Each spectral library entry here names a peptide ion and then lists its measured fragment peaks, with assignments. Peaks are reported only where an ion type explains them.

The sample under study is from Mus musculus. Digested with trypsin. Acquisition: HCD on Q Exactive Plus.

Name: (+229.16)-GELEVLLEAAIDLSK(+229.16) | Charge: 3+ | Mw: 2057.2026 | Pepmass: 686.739
• 102.055 : 8 [imm. E]
• 115.087 : 1 [int. AA-28]
• 143.081 : 3 [int. AA]
• 157.133 : 8 [int. AI-28]
• 173.091 : 4 [int. EA-28]
• 185.128 : 5 [int. AI]
• 199.179 : 8 [int. LL-28]
• 201.085 : 6 [int. EA]
• 201.123 : 5 [int. LS]
• 215.138 : 3 [int. EL-28]
• 227.174 : 7 [int. LL]
• 229.117 : 8 [int. EV]
• 230.169 : 40 [whole tag]
• 243.133 : 31 [int. EL]
• 254.112 : 2 [int. EAA-18]
• 272.123 : 3 [int. EAA]
• 300.154 : 3 [int. AID]
• 314.169 : 7 [int. LEA]
• 356.215 : 9 [int. LLE]
• 376.274 : 66 [y1]
• 385.207 : 1 [int. LEAA]
• 416.233 : 5 [b2]
• 427.254 : 1 [int. LLEA]
• 445.296 : 3 [y2-18]
• 463.305 : 71 [y2]
• 501.321 : 1 [a3]
• 511.306 : 3 [b3-18]
• 529.319 : 7 [b3]
• 558.378 : 1 [y3-18]
• 576.389 : 38 [y3]
• 630.361 : 3 [a4]
• 658.358 : 59 [b4]
• 673.405 : 2 [y4-18]
• 691.415 : 50 [y4]
• 729.430 : 6 [a5]
• 757.425 : 100 [b5]
• 804.498 : 22 [y5]
• 842.509 : 3 [a6]
• 852.495 : 1 [b6-18]
• 870.508 : 89 [b6]
• 875.536 : 10 [y6]
• 946.569 : 6 [y7]
• 983.593 : 13 [b7]
• 1075.610 : 3 [y8]
• 1112.635 : 7 [b8]
• 1183.662 : 5 [b9]
• 1254.701 : 4 [b10]
P(correct): 0.99

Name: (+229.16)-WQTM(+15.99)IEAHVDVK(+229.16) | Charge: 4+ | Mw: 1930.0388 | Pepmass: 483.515
• 102.055 : 10 [imm. E]
• 110.071 : 100 [imm. H]
• 181.108 : 14 [int. AH-28]
• 209.102 : 25 [int. AH]
• 209.139 : 14 [int. HV-28]
• 215.138 : 5 [int. IE-28]
• 230.169 : 76 [whole tag]
• 237.133 : 8 [int. HV]
• 243.133 : 6 [int. IE]
• 308.171 : 6 [int. AHV]
• 320.134 : 9 [int. EAH-18]
• 338.144 : 16 [int. EAH]
• 352.160 : 4 [int. HVD]
• 376.274 : 88 [y1]
• 388.253 : 10 [a1]
• 413.751 : 24 [y5^2]
• 416.247 : 30 [b1]
• 423.196 : 4 [int. AHVD]
• 449.270 : 6 [y6^2]
• 451.226 : 9 [int. IEAH]
• 475.342 : 66 [y2]
• 504.784 : 6 [y7-18^2]
• 513.790 : 7 [y7^2]
• 516.311 : 9 [a2]
• 544.305 : 33 [b2]
• 570.331 : 8 [y8^2]
• 590.368 : 81 [y3]
• 627.342 : 18 [b3-18]
• 645.351 : 14 [b3]
• 689.436 : 43 [y4]
• 826.497 : 6 [y5]
P(correct): 0.99

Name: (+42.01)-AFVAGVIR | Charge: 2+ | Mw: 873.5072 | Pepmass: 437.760
• 114.055 : 1 [b1]
• 120.081 : 100 [imm. F]
• 143.118 : 1 [int. VA-28]
• 158.092 : 3 [y1-17]
• 171.112 : 1 [int. VA]
• 175.119 : 18 [y1]
• 219.149 : 13 [int. FV-28]
• 228.134 : 9 [int. VAG]
• 247.144 : 2 [int. FV]
• 261.123 : 23 [b2]
• 270.180 : 1 [int. GVI]
• 271.176 : 11 [y2-17]
• 288.202 : 2 [y2]
• 332.195 : 2 [a3]
• 341.217 : 2 [int. AGVI]
• 360.191 : 4 [b3]
• 387.271 : 2 [y3]
• 427.265 : 1 [y4-17]
• 444.292 : 19 [y4]
• 498.302 : 2 [y5-17]
• 515.329 : 44 [y5]
• 614.397 : 13 [y6]
• 761.462 : 1 [y7]
P(correct): 0.99

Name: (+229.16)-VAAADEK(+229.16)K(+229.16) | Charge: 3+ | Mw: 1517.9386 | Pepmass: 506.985
• 102.055 : 2 [imm. E]
• 230.169 : 100 [whole tag]
• 301.242 : 10 [a1]
• 329.237 : 20 [b1]
• 367.268 : 5 [y2^2]
• 376.274 : 20 [y1]
• 400.274 : 5 [b2]
• 431.790 : 17 [y3^2]
• 471.310 : 5 [b3]
• 489.304 : 3 [y4^2]
• 560.337 : 4 [y6^2]
• 595.858 : 13 [y7^2]
• 657.374 : 10 [b5]
P(correct): 0.99